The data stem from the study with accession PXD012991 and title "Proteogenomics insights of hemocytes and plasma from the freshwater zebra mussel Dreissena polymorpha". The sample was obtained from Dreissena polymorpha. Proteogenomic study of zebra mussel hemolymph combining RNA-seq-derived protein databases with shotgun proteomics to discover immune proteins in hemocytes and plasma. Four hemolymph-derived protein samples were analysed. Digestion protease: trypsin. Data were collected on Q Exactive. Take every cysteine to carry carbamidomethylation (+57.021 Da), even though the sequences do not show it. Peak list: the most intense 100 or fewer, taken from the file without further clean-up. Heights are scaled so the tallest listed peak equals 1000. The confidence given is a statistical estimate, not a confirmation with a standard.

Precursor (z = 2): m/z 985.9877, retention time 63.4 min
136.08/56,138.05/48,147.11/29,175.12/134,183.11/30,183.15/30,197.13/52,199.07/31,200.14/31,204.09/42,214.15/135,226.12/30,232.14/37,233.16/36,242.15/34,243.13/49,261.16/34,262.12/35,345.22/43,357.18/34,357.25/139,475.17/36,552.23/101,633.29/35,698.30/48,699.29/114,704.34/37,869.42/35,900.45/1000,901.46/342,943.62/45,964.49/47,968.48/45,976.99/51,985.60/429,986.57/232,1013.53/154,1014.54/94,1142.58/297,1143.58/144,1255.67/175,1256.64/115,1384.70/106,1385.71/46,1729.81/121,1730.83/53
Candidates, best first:
1) QIDTEEIEIPVANESQR	99%
PTMs: none
Monoisotopic mass: 1969.9593 Da
Precursor error: +0.8 ppm
Share of listed intensity explained: 65%
Backbone bonds with an ion: 10 of 16
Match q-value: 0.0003
Observed mass: 1969.961 Da
Peaks accounted for: y1 = 175.12; internal-PV = 197.13; a2 = 214.15; b2 = 242.15; internal-EI = 243.13; b3 = 357.18; internal-DTEE = 475.17; y5 = 633.29; b6-H2O = 698.30; b6-NH3 = 699.29; y6 = 704.34; y8 = 900.45; y8 13C = 901.46; precursor-H2O²⁺ = 976.99; y9 = 1013.53; y9 13C = 1014.54; y10 = 1142.58; y10 13C = 1143.58; y11 = 1255.67; y12 = 1384.70; y12 13C = 1385.71; y15 = 1729.81